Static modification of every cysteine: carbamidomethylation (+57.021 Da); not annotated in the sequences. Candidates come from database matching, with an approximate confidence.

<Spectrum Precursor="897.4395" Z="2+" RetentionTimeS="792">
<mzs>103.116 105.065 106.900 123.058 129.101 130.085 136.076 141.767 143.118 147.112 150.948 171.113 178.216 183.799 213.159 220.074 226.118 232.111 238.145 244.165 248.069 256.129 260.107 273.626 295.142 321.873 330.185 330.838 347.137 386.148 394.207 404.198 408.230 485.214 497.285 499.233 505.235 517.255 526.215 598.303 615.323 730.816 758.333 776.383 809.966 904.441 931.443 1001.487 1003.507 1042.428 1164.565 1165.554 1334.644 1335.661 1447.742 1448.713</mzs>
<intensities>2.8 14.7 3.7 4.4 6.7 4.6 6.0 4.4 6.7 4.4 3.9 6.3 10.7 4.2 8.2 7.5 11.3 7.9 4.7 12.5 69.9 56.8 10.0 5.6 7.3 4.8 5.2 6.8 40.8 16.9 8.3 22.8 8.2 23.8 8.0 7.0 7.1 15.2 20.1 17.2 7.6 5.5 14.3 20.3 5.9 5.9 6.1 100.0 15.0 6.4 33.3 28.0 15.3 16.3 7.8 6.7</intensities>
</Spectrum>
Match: SCVLGIYPQCVLCPK
Certainty: near certain
PTMs: only the fixed ones
Formula: C78H128N20O22S3
Precursor error: -1.7 ppm
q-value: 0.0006
Observed mass: 1792.864 Da
Order not fixed by the main ion series: S1-C2, G5-I6, C10-L12
Interpreted peaks:
m/z 129.101: y1-H2O
m/z 130.085: y1-NH3
m/z 136.076: imm(Y)
m/z 143.118: int. LG-CO
m/z 147.112: y1
m/z 171.113: int. LG
m/z 213.159: int. VL
m/z 220.074: a2
m/z 226.118: int. PQ
m/z 232.111: int. CV-CO
m/z 244.165: y2
m/z 248.069: b2
m/z 260.107: int. CV
m/z 347.137: b3
m/z 386.148: int. PQC
m/z 404.198: y3
m/z 485.214: int. PQCV
m/z 499.233: b5-H2O
m/z 598.303: int. PQCVL
m/z 758.333: int. PQCVLC
m/z 776.383: y6
m/z 904.441: y7
m/z 1001.487: y8
m/z 1164.565: y9
m/z 1334.644: y11
m/z 1447.742: y12

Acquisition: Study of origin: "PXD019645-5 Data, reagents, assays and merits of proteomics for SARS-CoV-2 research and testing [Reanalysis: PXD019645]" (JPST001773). enzyme=trypsin. Instrument of acquisition: Orbitrap Fusion Lumos.